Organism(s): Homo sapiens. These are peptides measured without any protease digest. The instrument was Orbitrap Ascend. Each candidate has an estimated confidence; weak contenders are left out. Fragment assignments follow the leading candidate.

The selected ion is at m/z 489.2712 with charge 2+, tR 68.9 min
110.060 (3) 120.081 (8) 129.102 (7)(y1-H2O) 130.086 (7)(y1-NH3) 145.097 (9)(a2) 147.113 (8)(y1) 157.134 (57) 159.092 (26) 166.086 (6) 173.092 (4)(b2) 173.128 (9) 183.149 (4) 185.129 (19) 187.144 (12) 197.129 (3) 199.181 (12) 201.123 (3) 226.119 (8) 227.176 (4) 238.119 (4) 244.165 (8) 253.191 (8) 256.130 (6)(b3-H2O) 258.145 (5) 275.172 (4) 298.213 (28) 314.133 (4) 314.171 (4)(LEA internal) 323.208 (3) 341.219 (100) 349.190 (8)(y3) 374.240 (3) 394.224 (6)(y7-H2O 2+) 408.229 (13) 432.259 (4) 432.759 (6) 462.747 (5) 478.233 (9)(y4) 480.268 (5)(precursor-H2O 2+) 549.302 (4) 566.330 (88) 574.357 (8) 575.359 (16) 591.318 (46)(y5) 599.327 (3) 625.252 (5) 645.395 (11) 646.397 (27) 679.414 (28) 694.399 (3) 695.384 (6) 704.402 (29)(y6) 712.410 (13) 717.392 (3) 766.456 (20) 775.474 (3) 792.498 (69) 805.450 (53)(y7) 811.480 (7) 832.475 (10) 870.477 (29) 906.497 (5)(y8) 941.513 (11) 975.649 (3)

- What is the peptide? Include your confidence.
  {"ATTLLEAMK": "99%"}

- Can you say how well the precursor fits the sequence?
  Calculated m/z 489.2704 implies an error of +1.6 ppm.